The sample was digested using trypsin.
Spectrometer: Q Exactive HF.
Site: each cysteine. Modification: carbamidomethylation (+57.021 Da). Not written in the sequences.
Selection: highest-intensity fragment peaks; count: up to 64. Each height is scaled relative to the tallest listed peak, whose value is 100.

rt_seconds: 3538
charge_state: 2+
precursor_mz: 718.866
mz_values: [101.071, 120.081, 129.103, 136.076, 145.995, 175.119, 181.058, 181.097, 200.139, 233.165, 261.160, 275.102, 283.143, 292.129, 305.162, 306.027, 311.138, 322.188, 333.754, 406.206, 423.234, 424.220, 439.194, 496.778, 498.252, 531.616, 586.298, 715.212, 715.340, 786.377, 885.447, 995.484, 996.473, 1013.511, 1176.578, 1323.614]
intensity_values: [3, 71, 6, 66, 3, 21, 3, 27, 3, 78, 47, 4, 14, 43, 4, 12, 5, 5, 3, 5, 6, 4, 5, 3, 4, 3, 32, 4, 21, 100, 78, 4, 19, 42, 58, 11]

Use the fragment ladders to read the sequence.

The 2+ precursor ion, m/z 718.866, has neutral mass 1435.717 Da.

y series, read from the C-terminus, beginning at water plus a proton (19.018):
y1 175.119: +156.101 = R
y2 322.188: +147.069 = F
y3 423.234: +101.046 = T
y4 586.298: +163.064 = Y
y5 715.340: +129.042 = E
y6 786.377: +71.037 = A
y7 885.447: +99.070 = V
y8 1013.511: +128.064 = Q
y9 1176.578: +163.067 = Y
Gap from the last y ion to MH+: 260.15 = maybe F + L/I; order not shown

Stepping through the b ions from the N-terminus, beginning from a proton (1.007):
b2 261.160: +260.153 = maybe F + L/I; order not shown
b3 424.220: +163.060 = Y

Result: <260.153>YQVAEYTFR, incomplete where a mass is shown.

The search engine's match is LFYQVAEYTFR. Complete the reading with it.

The gap of 260.153 is LF, calculated 260.152.
Its calculated mass is 1435.714 Da, and the precursor gives 1435.717.

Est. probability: 0.99
Fragment ions: 175.119 -> y1; 322.188 -> y2; 423.234 -> y3; 586.298 -> y4; 715.340 -> y5; 786.377 -> y6; 885.447 -> y7; 1013.511 -> y8; 1176.578 -> y9; 261.160 -> b2; 424.220 -> b3; 305.162 -> y2-NH3; 995.484 -> y8-H2O; 498.252 -> y8-H2O²⁺; 996.473 -> b8-H2O; 233.165 -> a2; 283.143 -> int FY-CO; 292.129 -> int YQ; 311.138 -> int FY; 439.194 -> int FYQ; 101.071 -> imm(Q); 120.081 -> imm(F); 136.076 -> imm(Y)